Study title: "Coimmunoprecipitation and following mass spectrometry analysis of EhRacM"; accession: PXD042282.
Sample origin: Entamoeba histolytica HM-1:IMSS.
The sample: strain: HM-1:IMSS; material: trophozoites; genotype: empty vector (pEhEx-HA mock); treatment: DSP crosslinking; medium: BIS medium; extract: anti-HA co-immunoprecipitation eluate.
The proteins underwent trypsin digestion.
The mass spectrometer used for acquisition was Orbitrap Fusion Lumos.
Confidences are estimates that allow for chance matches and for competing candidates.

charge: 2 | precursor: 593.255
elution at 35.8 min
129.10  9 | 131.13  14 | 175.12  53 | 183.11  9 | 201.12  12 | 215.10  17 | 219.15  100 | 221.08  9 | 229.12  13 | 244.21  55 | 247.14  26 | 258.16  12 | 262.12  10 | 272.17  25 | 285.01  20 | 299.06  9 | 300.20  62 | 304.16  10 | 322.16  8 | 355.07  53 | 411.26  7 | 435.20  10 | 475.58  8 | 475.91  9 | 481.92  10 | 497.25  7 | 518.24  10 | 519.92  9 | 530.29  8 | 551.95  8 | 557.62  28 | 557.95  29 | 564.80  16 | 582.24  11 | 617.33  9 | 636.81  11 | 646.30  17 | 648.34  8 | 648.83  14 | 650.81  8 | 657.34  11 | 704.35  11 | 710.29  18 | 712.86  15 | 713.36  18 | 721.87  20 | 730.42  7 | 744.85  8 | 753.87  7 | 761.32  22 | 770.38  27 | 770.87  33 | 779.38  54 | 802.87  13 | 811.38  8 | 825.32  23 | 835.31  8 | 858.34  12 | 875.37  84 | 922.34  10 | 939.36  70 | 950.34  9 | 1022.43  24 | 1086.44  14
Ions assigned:
a2	219.15
y7-CH4SO	875.37
y7	939.36
y1	175.12
b2	247.14
y8-CH4SO	1022.43
y6	825.32
y6-CH4SO	761.32
y5	710.29
y5-CH4SO	646.30
y8	1086.44
y4	582.24
y3	435.20
y2	304.16
y4-CH4SO	518.24
y7-NH3	922.34
Rank 1: VFNDQM(ox)MER
Confidence: 95%
Molecular formula: C48H76N14O17S2
Calculated mass: 1184.4954 Da
Cleavages seen: 8 of 8
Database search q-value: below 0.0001
From protein: Type A flavoprotein, putative (EHI_096710, B1N2F9)
Taxon: Entamoeba histolytica
Precursor neutral mass: 1184.495 Da